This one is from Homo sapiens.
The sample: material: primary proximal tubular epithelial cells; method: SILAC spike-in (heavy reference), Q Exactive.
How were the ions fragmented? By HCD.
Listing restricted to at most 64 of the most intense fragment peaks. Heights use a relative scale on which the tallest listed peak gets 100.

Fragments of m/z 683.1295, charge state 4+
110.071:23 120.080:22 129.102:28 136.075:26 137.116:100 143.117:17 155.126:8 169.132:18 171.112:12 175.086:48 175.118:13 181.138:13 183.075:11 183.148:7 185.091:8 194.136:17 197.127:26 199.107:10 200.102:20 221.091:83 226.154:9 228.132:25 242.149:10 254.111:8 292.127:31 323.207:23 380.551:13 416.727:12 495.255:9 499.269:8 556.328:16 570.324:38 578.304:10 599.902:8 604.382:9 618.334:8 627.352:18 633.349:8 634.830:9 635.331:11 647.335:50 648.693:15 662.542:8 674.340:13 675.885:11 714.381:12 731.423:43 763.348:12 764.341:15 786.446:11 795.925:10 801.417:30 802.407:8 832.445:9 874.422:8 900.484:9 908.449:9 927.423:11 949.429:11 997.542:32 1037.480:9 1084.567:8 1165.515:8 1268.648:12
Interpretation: RREPGVHPPIPPKPSSPVSSPNQLR, 90%
Modified residues: none; Elemental formula: C120H197N39O34; Cleavages seen: 10 of 24; Taxon: Homo sapiens; Neutral mass: 2728.489 Da
Fragment ions: 731.423 = b13++, 570.324 = b10++, 997.542 = y9, 801.417 = y7, 323.207 = PPK internal, 110.071 = Imm-H, 627.352 = y5, 380.551 = b10+++, 175.118 = y1, 416.727 = b7++, 1268.648 = y12, 714.381 = y6, 635.331 = y12++ 13C, 795.925 = y15++, 578.304 = b5-H2O, 832.445 = b7, 900.484 = y8, 634.830 = y12++, 633.349 = y18+++, 499.269 = y9++, 1084.567 = y10